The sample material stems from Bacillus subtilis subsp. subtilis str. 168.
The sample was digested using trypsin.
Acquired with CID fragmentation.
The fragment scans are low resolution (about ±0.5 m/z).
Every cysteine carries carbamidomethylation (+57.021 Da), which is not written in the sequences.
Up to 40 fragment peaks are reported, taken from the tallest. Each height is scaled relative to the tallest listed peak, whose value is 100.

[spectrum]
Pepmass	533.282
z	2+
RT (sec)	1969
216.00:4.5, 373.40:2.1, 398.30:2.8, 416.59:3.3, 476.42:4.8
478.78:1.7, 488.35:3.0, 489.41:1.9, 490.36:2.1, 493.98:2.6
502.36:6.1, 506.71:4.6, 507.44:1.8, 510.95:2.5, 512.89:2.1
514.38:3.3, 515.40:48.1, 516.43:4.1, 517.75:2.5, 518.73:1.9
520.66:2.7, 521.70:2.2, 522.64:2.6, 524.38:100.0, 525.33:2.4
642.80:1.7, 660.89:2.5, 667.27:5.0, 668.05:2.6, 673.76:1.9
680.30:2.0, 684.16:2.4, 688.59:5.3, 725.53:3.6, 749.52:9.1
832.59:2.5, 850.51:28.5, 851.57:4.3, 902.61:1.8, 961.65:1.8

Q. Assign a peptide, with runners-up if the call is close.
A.
1. NTTNFDILK: 0.98

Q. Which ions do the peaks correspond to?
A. b2 (216.00), y3 (373.40), y8(2+) (476.42), y4 (488.35), precursor-H2O(2+) (524.38), y6 (749.52), y7-H2O (832.59), y7 (850.51), y7 M+1 (851.57)

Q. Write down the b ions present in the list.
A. b2.

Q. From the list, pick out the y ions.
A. y3, y4, y6, y7 and y8.

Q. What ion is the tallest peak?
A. mz=524.38; ion=precursor-H2O(2+); description=the whole peptide after loss of water